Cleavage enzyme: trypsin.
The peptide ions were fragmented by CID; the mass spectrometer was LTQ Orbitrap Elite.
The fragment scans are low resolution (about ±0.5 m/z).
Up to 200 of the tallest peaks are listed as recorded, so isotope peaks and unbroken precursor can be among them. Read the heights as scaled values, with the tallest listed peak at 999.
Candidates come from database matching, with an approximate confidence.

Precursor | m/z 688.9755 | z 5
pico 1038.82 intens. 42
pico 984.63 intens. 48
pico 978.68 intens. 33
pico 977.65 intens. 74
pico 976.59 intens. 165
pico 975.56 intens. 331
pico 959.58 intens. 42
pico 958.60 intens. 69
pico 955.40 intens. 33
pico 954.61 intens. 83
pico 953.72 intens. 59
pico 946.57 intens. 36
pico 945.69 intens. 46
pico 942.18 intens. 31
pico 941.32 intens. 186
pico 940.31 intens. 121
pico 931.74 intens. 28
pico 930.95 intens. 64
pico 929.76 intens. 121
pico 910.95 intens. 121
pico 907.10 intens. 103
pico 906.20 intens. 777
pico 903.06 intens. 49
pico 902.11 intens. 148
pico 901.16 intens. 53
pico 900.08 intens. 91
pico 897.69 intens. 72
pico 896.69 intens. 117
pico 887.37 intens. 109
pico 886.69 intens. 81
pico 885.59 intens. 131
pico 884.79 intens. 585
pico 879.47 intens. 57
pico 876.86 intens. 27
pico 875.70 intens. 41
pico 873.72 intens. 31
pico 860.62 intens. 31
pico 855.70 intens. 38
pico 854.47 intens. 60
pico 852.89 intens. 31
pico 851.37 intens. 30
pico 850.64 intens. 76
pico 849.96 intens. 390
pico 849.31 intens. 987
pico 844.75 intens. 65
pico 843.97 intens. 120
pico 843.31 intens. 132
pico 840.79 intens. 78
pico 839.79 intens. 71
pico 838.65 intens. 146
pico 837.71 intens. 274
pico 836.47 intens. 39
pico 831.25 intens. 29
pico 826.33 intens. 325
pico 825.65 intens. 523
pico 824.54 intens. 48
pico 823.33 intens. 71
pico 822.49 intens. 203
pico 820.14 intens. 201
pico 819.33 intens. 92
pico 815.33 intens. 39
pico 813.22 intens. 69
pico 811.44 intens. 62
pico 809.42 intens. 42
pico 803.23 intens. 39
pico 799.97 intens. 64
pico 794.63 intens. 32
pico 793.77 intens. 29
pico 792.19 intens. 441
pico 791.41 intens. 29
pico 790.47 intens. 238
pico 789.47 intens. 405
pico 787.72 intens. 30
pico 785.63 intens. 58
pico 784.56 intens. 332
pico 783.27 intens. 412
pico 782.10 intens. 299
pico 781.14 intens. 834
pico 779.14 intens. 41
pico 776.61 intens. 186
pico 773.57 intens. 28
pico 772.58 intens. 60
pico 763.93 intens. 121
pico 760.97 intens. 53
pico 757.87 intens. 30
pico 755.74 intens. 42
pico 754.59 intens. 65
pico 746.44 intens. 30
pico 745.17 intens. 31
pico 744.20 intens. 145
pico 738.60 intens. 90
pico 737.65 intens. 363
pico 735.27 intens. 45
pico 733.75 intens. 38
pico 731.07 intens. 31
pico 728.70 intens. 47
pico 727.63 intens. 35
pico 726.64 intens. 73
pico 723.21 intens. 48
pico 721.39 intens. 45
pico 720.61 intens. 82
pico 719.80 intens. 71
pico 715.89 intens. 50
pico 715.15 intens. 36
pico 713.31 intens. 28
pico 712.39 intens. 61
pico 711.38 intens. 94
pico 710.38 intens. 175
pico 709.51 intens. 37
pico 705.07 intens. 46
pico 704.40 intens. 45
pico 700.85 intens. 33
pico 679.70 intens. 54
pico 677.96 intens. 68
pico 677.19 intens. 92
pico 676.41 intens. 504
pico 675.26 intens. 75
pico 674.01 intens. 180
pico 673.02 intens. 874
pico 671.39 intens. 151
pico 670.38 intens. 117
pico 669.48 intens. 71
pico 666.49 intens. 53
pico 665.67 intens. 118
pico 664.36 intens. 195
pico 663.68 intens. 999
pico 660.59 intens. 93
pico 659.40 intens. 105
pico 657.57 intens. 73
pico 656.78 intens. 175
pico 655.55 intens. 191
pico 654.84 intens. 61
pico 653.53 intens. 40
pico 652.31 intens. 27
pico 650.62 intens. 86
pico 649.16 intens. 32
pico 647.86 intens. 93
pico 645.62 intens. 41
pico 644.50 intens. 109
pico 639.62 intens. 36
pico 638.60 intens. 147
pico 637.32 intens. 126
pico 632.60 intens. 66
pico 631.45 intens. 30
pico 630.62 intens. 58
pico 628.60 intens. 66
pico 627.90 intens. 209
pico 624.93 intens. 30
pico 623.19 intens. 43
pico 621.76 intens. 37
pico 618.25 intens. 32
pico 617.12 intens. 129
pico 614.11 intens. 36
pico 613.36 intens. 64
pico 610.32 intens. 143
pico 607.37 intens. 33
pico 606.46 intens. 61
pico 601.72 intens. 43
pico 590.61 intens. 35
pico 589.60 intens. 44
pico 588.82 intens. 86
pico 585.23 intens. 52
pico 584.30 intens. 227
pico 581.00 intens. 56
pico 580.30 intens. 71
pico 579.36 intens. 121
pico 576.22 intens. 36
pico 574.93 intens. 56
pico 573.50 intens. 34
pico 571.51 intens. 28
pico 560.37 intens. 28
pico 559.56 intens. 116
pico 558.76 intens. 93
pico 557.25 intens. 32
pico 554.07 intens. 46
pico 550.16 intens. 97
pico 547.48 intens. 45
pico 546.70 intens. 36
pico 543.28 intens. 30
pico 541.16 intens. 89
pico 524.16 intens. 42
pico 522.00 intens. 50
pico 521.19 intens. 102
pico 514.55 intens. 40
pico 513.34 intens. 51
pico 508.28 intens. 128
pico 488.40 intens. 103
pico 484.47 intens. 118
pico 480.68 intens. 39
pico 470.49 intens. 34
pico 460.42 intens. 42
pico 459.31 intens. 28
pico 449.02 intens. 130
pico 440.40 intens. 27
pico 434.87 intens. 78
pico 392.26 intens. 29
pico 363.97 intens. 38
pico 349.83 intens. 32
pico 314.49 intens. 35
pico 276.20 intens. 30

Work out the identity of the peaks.
673.02 → y12^2
781.14 → y14^2
902.11 → y16^2
825.65 → y22^3
849.31 → y23^3
513.34 → b5
584.30 → b6
783.27 → b9
484.47 → b11^2
776.61 → b16^2
820.14 → b17^2
884.79 → b18^2
941.32 → b19^2
637.32 → b7-18
975.56 → b20-18^2
585.23 → b6 13C

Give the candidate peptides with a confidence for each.
SKAILAAAGIAEDVKISELSEGQIDTLRDEVAK
Estimated probability: 0.99

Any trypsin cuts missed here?
3, on the C-terminal side of K2, K15 and R28.

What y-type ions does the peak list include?
y12, y14, y16, y22 and y23.

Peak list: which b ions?
b5, b6, b9, b11, b16, b17, b18 and b19.